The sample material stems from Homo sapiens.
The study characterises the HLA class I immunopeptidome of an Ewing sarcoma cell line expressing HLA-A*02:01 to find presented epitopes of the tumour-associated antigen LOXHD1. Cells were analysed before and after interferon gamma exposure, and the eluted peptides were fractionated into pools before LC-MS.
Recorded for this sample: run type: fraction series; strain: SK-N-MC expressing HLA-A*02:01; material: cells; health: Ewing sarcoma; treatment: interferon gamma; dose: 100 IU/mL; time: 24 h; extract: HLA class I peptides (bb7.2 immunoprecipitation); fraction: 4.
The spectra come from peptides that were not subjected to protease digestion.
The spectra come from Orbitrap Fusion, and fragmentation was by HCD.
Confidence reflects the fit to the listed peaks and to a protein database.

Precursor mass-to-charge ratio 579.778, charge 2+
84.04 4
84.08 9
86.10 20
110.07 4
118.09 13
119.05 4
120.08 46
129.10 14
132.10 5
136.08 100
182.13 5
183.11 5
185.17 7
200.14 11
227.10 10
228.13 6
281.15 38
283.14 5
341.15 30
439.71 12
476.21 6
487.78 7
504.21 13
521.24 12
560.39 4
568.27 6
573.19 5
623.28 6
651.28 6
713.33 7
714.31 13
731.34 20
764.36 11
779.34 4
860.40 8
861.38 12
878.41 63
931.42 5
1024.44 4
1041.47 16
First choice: QVPENYFYV, probability 99%
PTMs: none
Formula: C56H75N11O16
Calculated monoisotopic mass: 1157.5393 Da
Explained intensity: 74%
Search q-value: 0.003
Neutral mass: 1157.541 Da
Peak annotations:
- immonium E-18, 84.04
- y1, 118.09
- immonium F, 120.08
- immonium Y, 136.08
- a2, 200.14
- int PE, 227.10
- b2, 228.13
- y2, 281.15
- int PEN, 341.15
- int PENY, 504.21
- b5, 568.27
- int PENYF, 651.28
- b6-18, 713.33
- b6-17, 714.31
- b6, 731.34
- b7-18, 860.40
- b7-17, 861.38
- b7, 878.41
- y7, 931.42
- b8-17, 1024.44
- b8, 1041.47